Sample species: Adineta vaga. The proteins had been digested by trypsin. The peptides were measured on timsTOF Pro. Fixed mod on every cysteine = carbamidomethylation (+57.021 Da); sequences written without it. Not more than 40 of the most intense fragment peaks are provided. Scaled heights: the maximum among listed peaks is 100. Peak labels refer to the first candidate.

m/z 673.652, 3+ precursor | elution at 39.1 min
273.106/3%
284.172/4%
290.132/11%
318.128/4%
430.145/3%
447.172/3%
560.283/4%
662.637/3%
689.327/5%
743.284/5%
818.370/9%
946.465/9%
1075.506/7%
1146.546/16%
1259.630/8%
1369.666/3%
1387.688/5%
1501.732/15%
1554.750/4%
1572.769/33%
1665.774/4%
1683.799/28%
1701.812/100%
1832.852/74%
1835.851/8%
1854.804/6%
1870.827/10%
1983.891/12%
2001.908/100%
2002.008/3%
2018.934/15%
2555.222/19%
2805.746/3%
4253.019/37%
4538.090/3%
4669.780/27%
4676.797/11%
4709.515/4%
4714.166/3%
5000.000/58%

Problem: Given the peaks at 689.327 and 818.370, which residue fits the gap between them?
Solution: It works out to 129.043, which fits glutamate (E) (residue mass 129.043).

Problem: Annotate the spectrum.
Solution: 284.172: y2, 290.132: a2, 318.128: b2, 447.172: b3, 560.283: y4, 689.327: y5, 743.284: b6-NH3, 818.370: y6, 946.465: y7, 1075.506: y8, 1146.546: y9, 1259.630: y10, 1369.666: y11-H2O, 1387.688: y11, 1501.732: y12, 1554.750: y13-H2O, 1572.769: y13, 1683.799: y14-H2O, 1701.812: y14, 1832.852: y15, 1854.804: b15-H2O, 2018.934: precursor

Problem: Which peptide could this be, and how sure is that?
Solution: WMEANQLAEKEEFEHK (0.99)

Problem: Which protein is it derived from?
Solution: Heat shock protein 70 (BJG266_LOCUS16917, A0A814QDR6, Adineta steineri), residues 581 to 596; number of other genes with the same peptide: 1.

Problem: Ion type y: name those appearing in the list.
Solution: y2, y4, y5, y6, y7, y8, y9, y10, y11, y12, y13, y14 and y15.